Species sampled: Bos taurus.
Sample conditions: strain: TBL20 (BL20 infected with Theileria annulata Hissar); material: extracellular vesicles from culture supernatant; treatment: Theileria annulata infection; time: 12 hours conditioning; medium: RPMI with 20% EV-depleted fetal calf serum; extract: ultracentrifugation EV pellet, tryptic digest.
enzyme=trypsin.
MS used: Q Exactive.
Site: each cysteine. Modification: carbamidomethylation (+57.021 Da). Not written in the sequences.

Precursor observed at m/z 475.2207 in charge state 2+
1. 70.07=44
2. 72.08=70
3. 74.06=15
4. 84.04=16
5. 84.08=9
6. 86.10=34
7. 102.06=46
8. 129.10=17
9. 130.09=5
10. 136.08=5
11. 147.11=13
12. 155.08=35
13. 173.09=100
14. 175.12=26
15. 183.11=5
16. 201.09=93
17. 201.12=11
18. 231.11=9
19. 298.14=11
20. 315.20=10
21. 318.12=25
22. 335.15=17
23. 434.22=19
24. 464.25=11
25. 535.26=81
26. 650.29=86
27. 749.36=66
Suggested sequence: AEVDTVCR [firm]
Modifications: only the fixed ones
Elemental formula: C37H64N12O15S
Calculated monoisotopic mass: 948.4335 Da
Error: -7.0 ppm
Intensity explained: 77%
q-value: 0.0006
Stretches of unproven order: A1-E2
Peak assignments: 72.08 -> immonium V, 74.06 -> immonium T, 84.04 -> immonium E-H2O, 102.06 -> immonium E, 173.09 -> a2, 175.12 -> y1, 183.11 -> int. TV-H2O, 201.09 -> b2, 201.12 -> int. TV, 318.12 -> y2-NH3, 335.15 -> y2, 434.22 -> y3, 535.26 -> y4, 650.29 -> y5, 749.36 -> y6